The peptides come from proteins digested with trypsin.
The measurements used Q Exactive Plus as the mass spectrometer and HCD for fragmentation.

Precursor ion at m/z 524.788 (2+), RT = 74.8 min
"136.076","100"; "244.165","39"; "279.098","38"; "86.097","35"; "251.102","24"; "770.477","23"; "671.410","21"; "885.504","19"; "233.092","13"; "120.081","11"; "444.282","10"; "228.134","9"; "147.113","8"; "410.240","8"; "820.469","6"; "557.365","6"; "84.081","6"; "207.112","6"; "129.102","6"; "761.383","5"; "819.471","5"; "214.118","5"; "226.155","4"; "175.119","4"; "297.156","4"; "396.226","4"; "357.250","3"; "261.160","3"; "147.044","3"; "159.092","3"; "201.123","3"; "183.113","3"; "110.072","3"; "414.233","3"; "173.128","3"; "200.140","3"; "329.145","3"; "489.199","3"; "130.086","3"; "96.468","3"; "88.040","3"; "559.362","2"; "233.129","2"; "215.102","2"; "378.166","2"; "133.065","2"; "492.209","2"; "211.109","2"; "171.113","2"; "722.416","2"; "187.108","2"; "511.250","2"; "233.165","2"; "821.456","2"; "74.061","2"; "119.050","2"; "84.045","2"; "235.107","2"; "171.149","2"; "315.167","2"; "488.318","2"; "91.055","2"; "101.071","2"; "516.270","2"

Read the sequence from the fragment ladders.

With a charge of 2+, the precursor at m/z 524.788 amounts to 1047.561 Da as a neutral molecule.

We read the y series from the C-terminus, starting from water plus a proton (19.018):
y1 147.113: +128.095 = K
y2 244.165: +97.052 = P
y3 357.250: +113.085 = L/I
y4 444.282: +87.032 = S
y5 557.365: +113.083 = L/I
y6 671.410: +114.045 = N
y7 770.477: +99.067 = V
y8 885.504: +115.027 = D
End of the y ladder to MH+: 163.06 = Y

From the N-terminus, the b series, with one proton (1.007) as its origin:
b2 279.098: +278.091 = a gap that could be D + Y, or F + M, or M + M(+15.99)
b3 378.166: +99.068 = V
b4 492.209: +114.043 = N

The match is YDVNISLPK (calculated mass 1047.560 Da). These steps cannot tell L from I.

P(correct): 99%
Explained peaks:
| m/z | ion |
|---|---|
| 84.081 | immonium K-NH3 |
| 86.097 | immonium L/I |
| 88.040 | immonium D |
| 129.102 | y1-H2O |
| 130.086 | y1-NH3 |
| 136.076 | immonium Y |
| 147.113 | y1 |
| 173.128 | internal IS-CO |
| 183.113 | internal IS-H2O |
| 187.108 | internal DV-CO |
| 200.140 | internal NI-CO |
| 201.123 | internal IS |
| 214.118 | internal VN |
| 215.102 | internal DV |
| 226.155 | y2-H2O |
| 228.134 | internal NI |
| 244.165 | y2 |
| 251.102 | a2 |
| 279.098 | b2 |
| 297.156 | internal NIS-H2O |
| 315.167 | internal NIS |
| 329.145 | internal DVN |
| 357.250 | y3 |
| 378.166 | b3 |
| 414.233 | internal VNIS |
| 444.282 | y4 |
| 492.209 | b4 |
| 516.270 | parent-NH3(2+) |
| 557.365 | y5 |
| 671.410 | y6 |
| 770.477 | y7 |
| 885.504 | y8 |